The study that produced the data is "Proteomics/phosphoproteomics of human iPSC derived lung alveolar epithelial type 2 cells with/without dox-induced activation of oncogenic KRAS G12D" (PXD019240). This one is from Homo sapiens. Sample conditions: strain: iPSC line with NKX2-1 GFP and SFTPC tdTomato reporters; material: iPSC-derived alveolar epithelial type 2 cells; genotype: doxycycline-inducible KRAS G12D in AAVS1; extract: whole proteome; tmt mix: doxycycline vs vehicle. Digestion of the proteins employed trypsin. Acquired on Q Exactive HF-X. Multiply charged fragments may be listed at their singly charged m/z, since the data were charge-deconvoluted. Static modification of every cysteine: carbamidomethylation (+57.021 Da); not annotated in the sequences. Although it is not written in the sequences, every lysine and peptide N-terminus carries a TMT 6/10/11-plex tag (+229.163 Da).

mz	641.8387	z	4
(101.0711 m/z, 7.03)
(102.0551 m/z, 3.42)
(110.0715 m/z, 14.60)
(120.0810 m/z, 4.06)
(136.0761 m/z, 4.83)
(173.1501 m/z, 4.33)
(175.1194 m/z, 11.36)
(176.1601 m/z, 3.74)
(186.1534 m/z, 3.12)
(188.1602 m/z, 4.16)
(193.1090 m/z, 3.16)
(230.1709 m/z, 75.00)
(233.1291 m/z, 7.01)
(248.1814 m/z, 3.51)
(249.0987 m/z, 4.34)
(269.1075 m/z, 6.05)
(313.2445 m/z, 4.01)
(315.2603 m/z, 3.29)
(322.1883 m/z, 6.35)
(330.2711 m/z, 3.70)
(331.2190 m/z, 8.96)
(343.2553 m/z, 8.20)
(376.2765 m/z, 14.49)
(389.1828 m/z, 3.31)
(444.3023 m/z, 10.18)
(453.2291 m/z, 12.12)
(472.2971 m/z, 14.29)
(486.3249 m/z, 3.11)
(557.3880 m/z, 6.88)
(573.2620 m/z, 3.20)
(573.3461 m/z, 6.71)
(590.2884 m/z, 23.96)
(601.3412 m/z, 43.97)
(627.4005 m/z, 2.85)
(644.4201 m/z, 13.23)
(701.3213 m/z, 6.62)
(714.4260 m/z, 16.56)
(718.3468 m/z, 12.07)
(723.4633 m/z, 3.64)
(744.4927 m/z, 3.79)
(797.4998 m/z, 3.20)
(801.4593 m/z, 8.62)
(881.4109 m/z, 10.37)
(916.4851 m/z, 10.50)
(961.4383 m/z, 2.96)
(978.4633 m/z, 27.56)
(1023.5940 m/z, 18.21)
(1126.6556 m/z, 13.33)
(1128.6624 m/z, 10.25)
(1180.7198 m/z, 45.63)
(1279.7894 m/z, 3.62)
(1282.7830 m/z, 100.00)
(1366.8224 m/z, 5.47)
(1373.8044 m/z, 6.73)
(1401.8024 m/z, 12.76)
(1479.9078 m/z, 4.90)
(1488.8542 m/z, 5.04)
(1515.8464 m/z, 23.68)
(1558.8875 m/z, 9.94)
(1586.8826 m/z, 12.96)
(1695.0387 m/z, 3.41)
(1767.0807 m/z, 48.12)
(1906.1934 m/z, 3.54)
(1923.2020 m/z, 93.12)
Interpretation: LEELSDQKNAPYQHMFR
Confidence: 99%
Elemental formula: C108[13C]8H180N28[15N]2O33S; Calculated mass: 2563.3259 Da; Precursor error: -0.1 ppm; Cleavages seen: 15 of 16; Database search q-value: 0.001; Neutral mass: 2563.326 Da; Order not fixed by the main ion series: Q7-K8
Assigned peaks:
immonium Q: 101.07
immonium E: 102.06
immonium H: 110.07
immonium F: 120.08
immonium Y: 136.08
y1: 175.12
tag ion: 230.17
a1: 315.26
y2: 322.19
b1: 343.26
int PYQ: 389.18
a2: 444.30
y3: 453.23
b2: 472.30
y4-NH3: 573.26
a3: 573.35
y4: 590.29
b3: 601.34
y5-NH3: 701.32
b4: 714.43
y5: 718.35
b5: 801.46
y6: 881.41
b6: 916.49
y7-NH3: 961.44
y7: 978.46
a8: 1373.80
b8: 1401.80
b9: 1515.85
a10: 1558.89
b10: 1586.88